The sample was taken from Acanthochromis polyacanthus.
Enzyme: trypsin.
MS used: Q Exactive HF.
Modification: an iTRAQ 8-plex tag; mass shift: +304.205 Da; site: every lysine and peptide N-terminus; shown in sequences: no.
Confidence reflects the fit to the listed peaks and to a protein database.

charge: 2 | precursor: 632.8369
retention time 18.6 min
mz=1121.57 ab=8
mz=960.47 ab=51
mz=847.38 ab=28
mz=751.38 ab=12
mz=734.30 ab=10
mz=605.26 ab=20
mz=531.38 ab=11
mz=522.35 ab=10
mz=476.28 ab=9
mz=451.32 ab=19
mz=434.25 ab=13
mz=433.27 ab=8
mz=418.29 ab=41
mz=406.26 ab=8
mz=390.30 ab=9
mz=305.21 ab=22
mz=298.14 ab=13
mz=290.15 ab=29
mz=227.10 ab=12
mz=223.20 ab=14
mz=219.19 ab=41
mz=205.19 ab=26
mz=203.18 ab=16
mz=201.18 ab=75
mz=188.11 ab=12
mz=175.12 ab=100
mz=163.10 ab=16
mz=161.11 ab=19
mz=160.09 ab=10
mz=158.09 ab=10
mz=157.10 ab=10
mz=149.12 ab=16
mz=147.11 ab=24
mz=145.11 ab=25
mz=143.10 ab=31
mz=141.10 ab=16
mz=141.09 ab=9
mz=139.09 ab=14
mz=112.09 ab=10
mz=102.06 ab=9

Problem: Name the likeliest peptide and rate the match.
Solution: LLEGEEDR - 0.99

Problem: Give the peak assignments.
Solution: {"y1": 175.12, "y2": 290.15, "y5": 605.26, "y6": 734.30, "y7": 847.38, "b1": 418.29, "b2": 531.38, "y1-17": 158.09, "a1": 390.30, "immonium E": 102.06, "immonium R-17": 112.09}

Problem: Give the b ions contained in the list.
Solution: b1 and b2.